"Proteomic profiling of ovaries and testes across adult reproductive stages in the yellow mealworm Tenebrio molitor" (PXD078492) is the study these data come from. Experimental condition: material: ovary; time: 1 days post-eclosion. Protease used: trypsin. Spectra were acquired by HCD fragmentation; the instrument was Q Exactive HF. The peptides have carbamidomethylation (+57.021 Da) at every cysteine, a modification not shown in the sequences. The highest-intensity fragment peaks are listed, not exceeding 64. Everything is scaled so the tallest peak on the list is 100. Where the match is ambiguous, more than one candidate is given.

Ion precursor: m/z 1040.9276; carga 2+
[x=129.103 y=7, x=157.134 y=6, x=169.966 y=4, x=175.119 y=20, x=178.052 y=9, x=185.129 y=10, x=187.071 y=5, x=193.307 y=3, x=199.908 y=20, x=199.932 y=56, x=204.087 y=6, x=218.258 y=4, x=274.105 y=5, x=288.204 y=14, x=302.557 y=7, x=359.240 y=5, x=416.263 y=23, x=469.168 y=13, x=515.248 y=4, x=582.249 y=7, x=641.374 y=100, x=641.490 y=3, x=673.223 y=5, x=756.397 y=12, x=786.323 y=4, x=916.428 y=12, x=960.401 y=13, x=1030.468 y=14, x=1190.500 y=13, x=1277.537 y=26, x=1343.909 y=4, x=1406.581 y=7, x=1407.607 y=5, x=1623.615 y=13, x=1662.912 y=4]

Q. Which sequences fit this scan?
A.
- IASGEGCESCNCDPQGALR (confidence 0.99)

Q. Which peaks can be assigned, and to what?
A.
  641.374 y6
  1277.537 y11
  416.263 y4
  175.119 y1
  288.204 y2
  1030.468 y9
  1190.500 y10
  1623.615 y14
  756.397 y7
  916.428 y8
  185.129 b2
  1406.581 y12
  157.134 a2
  359.240 y3
  274.105 int(SGE)
  187.071 int(GE)
  515.248 b6

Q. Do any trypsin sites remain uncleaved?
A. No.

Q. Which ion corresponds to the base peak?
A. You are looking at y6 at m/z 641.374, which corresponds to the last 6 residues (PQGALR), charge 1+.

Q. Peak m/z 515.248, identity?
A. Peak at m/z 515.248, assigned b6: the first 6 residues (IASGEG), charge 1+.